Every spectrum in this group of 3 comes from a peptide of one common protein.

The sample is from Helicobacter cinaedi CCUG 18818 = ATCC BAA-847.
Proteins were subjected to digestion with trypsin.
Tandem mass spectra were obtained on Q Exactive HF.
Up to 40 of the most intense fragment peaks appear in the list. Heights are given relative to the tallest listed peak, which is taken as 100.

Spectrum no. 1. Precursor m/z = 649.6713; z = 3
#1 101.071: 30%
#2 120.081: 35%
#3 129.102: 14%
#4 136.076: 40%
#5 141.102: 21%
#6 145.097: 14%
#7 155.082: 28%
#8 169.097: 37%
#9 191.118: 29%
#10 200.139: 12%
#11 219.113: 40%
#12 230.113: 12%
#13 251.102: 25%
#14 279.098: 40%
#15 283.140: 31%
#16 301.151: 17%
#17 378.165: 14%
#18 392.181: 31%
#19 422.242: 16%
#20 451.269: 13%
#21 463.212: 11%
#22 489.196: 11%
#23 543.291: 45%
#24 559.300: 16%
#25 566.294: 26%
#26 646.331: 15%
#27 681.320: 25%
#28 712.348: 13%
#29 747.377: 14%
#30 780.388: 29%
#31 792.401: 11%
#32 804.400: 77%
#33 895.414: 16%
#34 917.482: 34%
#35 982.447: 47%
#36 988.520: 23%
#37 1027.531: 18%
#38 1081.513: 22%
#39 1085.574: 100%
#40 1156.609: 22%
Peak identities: Imm-Q at 101.07, Imm-F at 120.08, y(1)-H2O at 129.10, Imm-Y at 136.08, internal-AP-CO at 141.10, a(2) at 145.10, b(2)-H2O at 155.08, internal-AP at 169.10, internal-AF-CO at 191.12, internal-AF at 219.11, internal-TQ at 230.11, internal-DY-CO at 251.10, internal-DY at 279.10, b(3)-H2O at 283.14, b(3) at 301.15, internal-VDY at 378.17, internal-DYL at 392.18, y(4) at 422.24, y(11)²⁺ at 543.29, y(5) at 559.30, y(6) at 646.33, y(7) at 747.38, y(8) at 804.40, y(9) at 917.48, y(10) at 988.52, y(11) at 1085.57, y(12) at 1156.61
Possible peptides:
1. ATQVDYLAPAIGTSHGAFK | near certain

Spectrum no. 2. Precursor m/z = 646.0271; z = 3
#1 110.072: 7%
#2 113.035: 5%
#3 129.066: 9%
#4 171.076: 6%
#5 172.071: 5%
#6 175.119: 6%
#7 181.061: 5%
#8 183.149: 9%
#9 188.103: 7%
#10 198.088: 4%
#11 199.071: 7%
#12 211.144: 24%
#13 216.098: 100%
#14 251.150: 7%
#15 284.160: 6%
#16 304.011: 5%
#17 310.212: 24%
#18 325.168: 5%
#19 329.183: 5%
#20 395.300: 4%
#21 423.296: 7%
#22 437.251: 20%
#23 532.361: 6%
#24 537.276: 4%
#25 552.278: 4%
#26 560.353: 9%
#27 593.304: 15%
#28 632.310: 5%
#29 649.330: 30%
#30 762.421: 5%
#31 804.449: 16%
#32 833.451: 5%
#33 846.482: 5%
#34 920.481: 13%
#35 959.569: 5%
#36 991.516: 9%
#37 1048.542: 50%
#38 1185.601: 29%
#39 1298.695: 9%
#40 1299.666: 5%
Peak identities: Imm-H at 110.07, internal-GA at 129.07, y(1) at 175.12, internal-IP-CO at 183.15, a(2) at 188.10, b(2)-H2O at 198.09, b(2)-NH3 at 199.07, internal-IP at 211.14, b(2) at 216.10, internal-LH at 251.15, internal-PLV at 310.21, y(5)²⁺ at 325.17, b(3) at 329.18, internal-IPLV at 423.30, y(3) at 437.25, y(4) at 552.28, internal-PLVLH at 560.35, y(11)²⁺ at 593.30, y(5)-NH3 at 632.31, y(5) at 649.33, y(6) at 762.42, y(15)²⁺ at 804.45, y(7) at 833.45, y(8) at 920.48, y(9) at 991.52, y(10) at 1048.54, y(11) at 1185.60, y(12) at 1298.70
Possible peptides:
1. TNIPLVLHGASAIPDYVR | near certain

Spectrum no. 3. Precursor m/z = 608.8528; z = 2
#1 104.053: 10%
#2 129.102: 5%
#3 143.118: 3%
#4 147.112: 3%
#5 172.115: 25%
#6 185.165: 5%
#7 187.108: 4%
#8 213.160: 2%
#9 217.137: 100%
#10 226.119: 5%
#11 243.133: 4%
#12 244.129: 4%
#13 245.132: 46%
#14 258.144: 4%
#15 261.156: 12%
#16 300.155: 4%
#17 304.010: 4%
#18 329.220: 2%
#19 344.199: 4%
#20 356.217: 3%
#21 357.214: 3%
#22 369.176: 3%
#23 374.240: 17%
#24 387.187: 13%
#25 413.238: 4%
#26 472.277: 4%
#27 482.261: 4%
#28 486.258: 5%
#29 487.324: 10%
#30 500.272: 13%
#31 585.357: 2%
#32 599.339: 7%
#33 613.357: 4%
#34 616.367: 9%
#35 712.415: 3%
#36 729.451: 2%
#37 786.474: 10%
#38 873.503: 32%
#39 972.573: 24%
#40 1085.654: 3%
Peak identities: Imm-M at 104.05, y(1)-H2O at 129.10, y(1) at 147.11, internal-LV-CO at 185.17, internal-VS at 187.11, internal-LV at 213.16, a(2) at 217.14, internal-IE at 243.13, y(2)-NH3 at 244.13, b(2) at 245.13, internal-SGI at 258.14, y(2) at 261.16, internal-GIE at 300.16, b(3) at 344.20, internal-IEI at 356.22, y(3)-NH3 at 357.21, y(3) at 374.24, internal-SGIE at 387.19, internal-GIEI at 413.24, y(4) at 487.32, y(5)-NH3 at 599.34, y(5) at 616.37, y(6) at 729.45, y(7) at 786.47, y(8) at 873.50, y(9) at 972.57, y(10) at 1085.65
Possible peptides:
1. MLVSGIEILNK | near certain

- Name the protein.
  Fructose-1,6-bisphosphate aldolase, class II (fba, A0ABN0BAG8).

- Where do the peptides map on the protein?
  MLVSGIEILNK (1-11), ATQVDYLAPAIGTSHGAFK (166-184), TNIPLVLHGASAIPDYVR (203-220).

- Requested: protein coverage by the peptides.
  Out of 307 residues, 48; that is 16%.